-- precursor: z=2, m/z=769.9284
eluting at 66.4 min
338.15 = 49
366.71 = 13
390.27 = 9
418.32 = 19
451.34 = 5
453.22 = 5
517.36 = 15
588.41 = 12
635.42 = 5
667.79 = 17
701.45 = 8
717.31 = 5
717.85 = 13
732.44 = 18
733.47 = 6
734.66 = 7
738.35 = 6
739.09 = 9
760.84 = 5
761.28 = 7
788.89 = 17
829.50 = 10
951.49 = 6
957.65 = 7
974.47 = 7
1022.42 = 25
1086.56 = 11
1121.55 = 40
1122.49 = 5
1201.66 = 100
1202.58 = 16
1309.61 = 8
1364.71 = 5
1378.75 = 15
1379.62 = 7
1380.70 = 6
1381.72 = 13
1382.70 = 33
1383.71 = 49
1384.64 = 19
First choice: [TMTpro]-IVALQQEDYR
P(correct): 99%
Not ruled out: none
Molecular formula: C62[13C]7H112N16[15N]2O21
Calculated mass: 1537.8425 Da
Share of listed intensity explained: 55%
Cleavages seen: 9 of 9
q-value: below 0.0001
Species: Streptomyces formicae
Residues the ladder does not order: none
Identified fragments:
338.15 = 49 (y_2)
366.71 = 13 (none)
390.27 = 9 (a_1)
418.32 = 19 (b_1)
451.34 = 5 (none)
453.22 = 5 (y_3)
517.36 = 15 (b_2)
588.41 = 12 (b_3)
635.42 = 5 (none)
667.79 = 17 (none)
701.45 = 8 (b_4)
717.31 = 5 (none)
717.85 = 13 (none)
732.44 = 18 (none)
733.47 = 6 (none)
734.66 = 7 (none)
738.35 = 6 (none)
739.09 = 9 (none)
760.84 = 5 (parent-18^2)
761.28 = 7 (none)
788.89 = 17 (none)
829.50 = 10 (b_5)
951.49 = 6 (y_7)
957.65 = 7 (b_6)
974.47 = 7 (none)
1022.42 = 25 (y_8)
1086.56 = 11 (b_7)
1121.55 = 40 (y_9)
1122.49 = 5 (y_9 iso1)
1201.66 = 100 (b_8)
1202.58 = 16 (b_8 iso1)
1309.61 = 8 (none)
1364.71 = 5 (b_9)
1378.75 = 15 (none)
1379.62 = 7 (none)
1380.70 = 6 (none)
1381.72 = 13 (none)
1382.70 = 33 (none)
1383.71 = 49 (none)
1384.64 = 19 (none)

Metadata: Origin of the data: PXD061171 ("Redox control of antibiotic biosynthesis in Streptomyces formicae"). The sample is from Streptomyces formicae. Experimental condition: material: whole-cell biomass; medium: SFM agar; time: 5 days growth. Digestion: trypsin. The instrument in this experiment was Orbitrap Eclipse; ions were fragmented by CID. The fragment scans are low resolution (about ±0.5 m/z).